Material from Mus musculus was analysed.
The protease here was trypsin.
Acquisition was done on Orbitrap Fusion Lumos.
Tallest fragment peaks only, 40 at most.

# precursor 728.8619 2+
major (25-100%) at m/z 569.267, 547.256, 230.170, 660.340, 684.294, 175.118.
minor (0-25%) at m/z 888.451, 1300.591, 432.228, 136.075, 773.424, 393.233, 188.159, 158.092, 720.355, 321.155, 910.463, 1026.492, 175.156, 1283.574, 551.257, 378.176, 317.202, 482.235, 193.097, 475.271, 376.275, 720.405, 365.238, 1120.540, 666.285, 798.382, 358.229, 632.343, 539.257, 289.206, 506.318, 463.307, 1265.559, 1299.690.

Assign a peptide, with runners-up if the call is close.
[TMT6plex]-SDDIIN[Deamidated]SSGYR
P(correct): 99%

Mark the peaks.
569.267 y(5)+, 547.256 b(3)+, 230.170 intact tag, 660.340 b(4)+, 684.294 y(6)+, 175.118 y(1)+, 888.451 b(6)+, 432.228 b(2)+, 136.075 Y immonium, 773.424 b(5)+, 158.092 y(1)-NH3+, 321.155 y(2)-NH3+, 910.463 y(8)+, 551.257 y(5)-H2O+, 378.176 y(3)-NH3+, 317.202 b(1)+, 482.235 y(4)+, 666.285 y(6)-H2O+, 632.343 a(4)+, 289.206 a(1)+

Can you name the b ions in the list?
b1, b2, b3, b4, b5 and b6.

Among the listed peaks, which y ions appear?
y1, y4, y5, y6 and y8.

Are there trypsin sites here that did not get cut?
There are none.

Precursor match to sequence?
m/z (calc) = 728.8595; error = +3.3 ppm.